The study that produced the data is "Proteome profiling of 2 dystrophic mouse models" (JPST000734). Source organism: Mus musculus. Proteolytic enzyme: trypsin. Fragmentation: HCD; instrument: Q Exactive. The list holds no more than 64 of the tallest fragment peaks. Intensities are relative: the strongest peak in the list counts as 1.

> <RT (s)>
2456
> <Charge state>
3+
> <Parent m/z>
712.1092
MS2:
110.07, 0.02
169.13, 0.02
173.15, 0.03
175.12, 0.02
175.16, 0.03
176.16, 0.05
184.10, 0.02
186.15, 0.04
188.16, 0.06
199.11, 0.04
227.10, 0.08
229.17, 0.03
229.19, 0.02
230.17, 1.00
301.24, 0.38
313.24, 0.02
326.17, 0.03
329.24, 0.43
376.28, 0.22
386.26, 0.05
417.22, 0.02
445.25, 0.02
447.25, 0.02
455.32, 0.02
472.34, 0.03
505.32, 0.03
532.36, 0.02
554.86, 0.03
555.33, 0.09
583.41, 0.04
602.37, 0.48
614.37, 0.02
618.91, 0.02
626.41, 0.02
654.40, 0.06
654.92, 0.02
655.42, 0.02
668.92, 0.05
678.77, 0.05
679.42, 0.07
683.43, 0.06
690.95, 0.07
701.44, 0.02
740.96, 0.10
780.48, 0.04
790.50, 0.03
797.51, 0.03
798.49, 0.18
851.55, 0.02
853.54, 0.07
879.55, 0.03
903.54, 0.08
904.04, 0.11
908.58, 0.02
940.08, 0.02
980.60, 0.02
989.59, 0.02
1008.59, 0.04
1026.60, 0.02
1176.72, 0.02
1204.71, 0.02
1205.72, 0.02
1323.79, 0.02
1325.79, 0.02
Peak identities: 199.11 int PE-CO | 227.10 int PE | 230.17 intact tag | 301.24 a1 | 326.17 int K(succ)P | 329.24 b1 | 376.28 y1 | 455.32 int PK(tmt) | 505.32 y2 | 554.86 b6++ | 555.33 b3 | 602.37 y3 | 626.41 a4 | 654.40 b4 | 668.92 b7++ | 683.43 y4-H2O | 701.44 y4 | 740.96 y8++ | 780.48 y5-H2O | 790.50 y9++ | 798.49 y5 | 879.55 int PK(tmt)K(succ)PV | 903.54 y11++ | 904.04 y11++ isotope | 1008.59 y6-H2O | 1026.60 y6
Top candidate: (tmt)-VPEVPK(tmt)K(succ)PVPEK(tmt)
Confidence: fairly confident, 90%
Modifications: a TMT 6/10/11-plex tag on the N-terminus, a TMT 6/10/11-plex tag on K6, succinylation on K7 and a TMT 6/10/11-plex tag on K12 | Elemental formula: C91[13C]12H171N18[15N]3O26 | Calculated monoisotopic mass: 2133.3018 Da | Share of listed intensity explained: 78% | Backbone bonds with an ion: 9 of 11 | Protein match: Titin (Ttn, A2ASS6) | Species: Mus musculus | Precursor neutral mass: 2133.306 Da